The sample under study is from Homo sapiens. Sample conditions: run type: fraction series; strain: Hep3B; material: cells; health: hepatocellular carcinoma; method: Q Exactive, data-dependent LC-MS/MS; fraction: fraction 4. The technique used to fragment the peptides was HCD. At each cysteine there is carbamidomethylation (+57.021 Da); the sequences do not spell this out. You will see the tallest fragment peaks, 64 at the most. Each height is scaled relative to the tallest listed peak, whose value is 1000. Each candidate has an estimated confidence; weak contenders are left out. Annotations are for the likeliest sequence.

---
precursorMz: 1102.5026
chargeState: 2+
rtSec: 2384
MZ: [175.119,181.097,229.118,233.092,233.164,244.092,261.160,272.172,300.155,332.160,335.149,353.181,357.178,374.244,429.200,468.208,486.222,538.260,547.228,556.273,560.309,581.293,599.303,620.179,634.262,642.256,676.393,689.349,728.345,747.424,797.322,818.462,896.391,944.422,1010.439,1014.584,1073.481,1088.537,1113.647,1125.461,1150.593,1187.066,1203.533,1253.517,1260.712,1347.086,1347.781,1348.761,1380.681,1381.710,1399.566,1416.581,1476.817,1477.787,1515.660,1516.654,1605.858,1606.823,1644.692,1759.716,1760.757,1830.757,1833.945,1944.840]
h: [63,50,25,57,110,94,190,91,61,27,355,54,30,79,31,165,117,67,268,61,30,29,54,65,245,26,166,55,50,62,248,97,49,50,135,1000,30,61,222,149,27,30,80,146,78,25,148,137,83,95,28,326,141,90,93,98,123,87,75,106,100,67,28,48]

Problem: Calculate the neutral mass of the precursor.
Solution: 2202.991 Da, from (m/z − 1.00728) × 2.

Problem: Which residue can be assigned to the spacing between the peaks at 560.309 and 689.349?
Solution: Observed difference: 129.040. Matching residue: glutamate (E). Residue mass: 129.043.

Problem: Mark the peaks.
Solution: 175.119 y1, 335.149 y2, 547.228 y4, 634.262 y5, 797.322 y6, 896.391 y7, 1010.439 y8, 1125.461 y9, 1253.517 y10, 1416.581 y11, 1515.660 y12, 1644.692 y13, 1759.716 y14, 1830.757 y15, 261.160 b2, 374.244 b3, 560.309 b5, 689.349 b6, 1399.566 y11-NH3, 233.164 a2, 300.155 int LAD, 429.200 int LADE, 1516.654 y12 iso1

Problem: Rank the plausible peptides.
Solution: FLLADEVYQDNVYSPDCR
Match confidence: high, 99%
Likely co-fragmented peptide: EIQDLEESFVPVAAPLGHPR, 2+, precursor 1102.57. Ions: 272.172 y2, 486.222 b4, 599.303 b5, 728.345 b6, 747.424 y7, 818.462 y8, 944.422 b8, 1014.584 y10, 1113.647 y11, 1260.712 y12, 1833.945 y17